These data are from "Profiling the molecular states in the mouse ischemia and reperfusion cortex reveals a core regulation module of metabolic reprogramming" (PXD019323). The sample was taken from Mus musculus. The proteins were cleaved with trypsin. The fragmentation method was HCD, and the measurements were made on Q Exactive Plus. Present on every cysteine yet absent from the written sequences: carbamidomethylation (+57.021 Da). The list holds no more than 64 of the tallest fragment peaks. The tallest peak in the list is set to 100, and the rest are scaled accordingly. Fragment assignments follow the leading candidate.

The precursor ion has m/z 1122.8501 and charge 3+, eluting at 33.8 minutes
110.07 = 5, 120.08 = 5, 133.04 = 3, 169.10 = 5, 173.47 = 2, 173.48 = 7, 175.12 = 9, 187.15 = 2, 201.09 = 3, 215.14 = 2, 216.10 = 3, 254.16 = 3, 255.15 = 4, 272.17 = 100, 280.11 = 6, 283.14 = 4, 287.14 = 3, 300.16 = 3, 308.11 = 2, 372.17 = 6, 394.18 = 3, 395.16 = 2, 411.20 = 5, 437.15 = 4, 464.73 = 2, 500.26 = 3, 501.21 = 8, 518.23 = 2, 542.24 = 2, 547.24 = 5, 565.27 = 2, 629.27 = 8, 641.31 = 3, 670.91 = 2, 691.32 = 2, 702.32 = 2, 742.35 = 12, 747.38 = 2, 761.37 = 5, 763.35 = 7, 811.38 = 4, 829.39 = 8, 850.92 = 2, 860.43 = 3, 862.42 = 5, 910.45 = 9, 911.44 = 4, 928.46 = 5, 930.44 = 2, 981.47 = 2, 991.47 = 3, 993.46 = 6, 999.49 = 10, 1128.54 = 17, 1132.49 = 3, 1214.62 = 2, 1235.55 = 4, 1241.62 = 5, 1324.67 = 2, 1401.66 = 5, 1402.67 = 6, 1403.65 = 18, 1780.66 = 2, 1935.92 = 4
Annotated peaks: 175.12: y1 +R, 272.17: y2 +P, 547.24: y4 +CD, 993.46: y7 +M(ox)VK(lac), 1235.55: y9 +NQ, 1403.65: y11 +PA, 702.32: y11 2+, 372.17: b3 +AYH, 501.21: b4 +E, 629.27: b5 +Q, 742.35: b6 +L, 829.39: b7 +S, 928.46: b8 +V, 464.73: b8 2+, 999.49: b9 +A, 1128.54: b10 +E, 1241.62: b11 +I, 254.16: y2-H2O, 255.15: y2-NH3, 811.38: b7-H2O, 910.45: b8-H2O, 981.47: b9-H2O, 1324.67: b12-H2O, 1401.66: b24-H2O 2+, 169.10: int(PA), 187.15: int(IT-CO), 201.09: int(AE), 215.14: int(IT), 216.10: int(TN), 280.11: int(CF-CO), 283.14: int(PAN), 287.14: int(TNA), 308.11: int(CF), 411.20: int(PANQ), 437.15: int(CFE), 110.07: H immonium, 120.08: F immonium, 133.04: C(cam) immonium
Potential peptides:
  AYHEQLSVAEITNACFEPANQM(ox)VK(lac)CDPR - 0.90
PTMs: oxidation on M22 and lactylation on K24; Molecular formula: C142H220N40O49S3; Precursor mass error: +5.0 ppm; Share of listed intensity explained: 79%; Bonds covered: 15 of 27; Observed mass: 3365.528 Da; Stretches of unproven order: A1-H3, T12-E17, P18-A19, N20-Q21, M22-K24, C25-D26